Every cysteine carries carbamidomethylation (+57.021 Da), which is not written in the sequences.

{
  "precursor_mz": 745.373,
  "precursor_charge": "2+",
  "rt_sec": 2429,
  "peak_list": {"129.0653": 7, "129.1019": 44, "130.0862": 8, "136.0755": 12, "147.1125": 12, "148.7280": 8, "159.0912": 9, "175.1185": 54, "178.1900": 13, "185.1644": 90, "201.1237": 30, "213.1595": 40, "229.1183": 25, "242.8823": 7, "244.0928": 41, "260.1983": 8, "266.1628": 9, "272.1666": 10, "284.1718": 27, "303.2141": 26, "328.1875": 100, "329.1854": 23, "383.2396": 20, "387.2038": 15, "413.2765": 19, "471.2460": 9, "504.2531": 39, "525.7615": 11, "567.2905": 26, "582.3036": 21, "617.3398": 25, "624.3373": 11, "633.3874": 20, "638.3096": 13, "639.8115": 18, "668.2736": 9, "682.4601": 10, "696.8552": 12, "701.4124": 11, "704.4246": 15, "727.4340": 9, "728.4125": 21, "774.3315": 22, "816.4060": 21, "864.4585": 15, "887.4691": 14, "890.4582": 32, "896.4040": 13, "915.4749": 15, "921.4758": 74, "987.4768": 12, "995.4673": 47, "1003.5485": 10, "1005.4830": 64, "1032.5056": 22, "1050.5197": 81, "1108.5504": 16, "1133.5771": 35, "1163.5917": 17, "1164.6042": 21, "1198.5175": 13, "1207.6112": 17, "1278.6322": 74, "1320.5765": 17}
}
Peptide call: GADIKDCLIGSGQR (99%)
PTMs: only the fixed ones
Share of listed intensity explained: 22%
Cleavages seen: 8 of 13
Organism: Homo sapiens
Precursor neutral mass: 1488.731 Da
Interpreted peaks: y9 = 1005.4830; y1 = 175.1185; b3 = 244.0928; y5 = 504.2531; y10 = 1133.5771; y8 = 890.4582; y10++ = 567.2905; y6 = 617.3398; internal-CLI = 387.2038; y9-H2O = 987.4768; b2 = 129.0653
Probably co-isolated: VIDIEGCAHIVHK [z=2] - y1 = 147.1125; b2 = 213.1595; y2 = 284.1718; b3 = 328.1875; y3 = 383.2396; y5 = 633.3874; y6 = 704.4246; y8 = 921.4758; b9 = 995.4673; y9 = 1050.5197; b10 = 1108.5504; b11 = 1207.6112; y11 = 1278.6322

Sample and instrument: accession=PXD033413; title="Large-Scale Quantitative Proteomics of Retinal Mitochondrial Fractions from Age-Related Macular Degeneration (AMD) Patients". Source organism: Homo sapiens. Sample conditions: material: retinal pigment epithelium, organelle-enriched fraction; clinical group: early AMD (Minnesota Grading System stage 2). Proteins were proteolysed with trypsin. Instrument for these spectra: Orbitrap Fusion Lumos.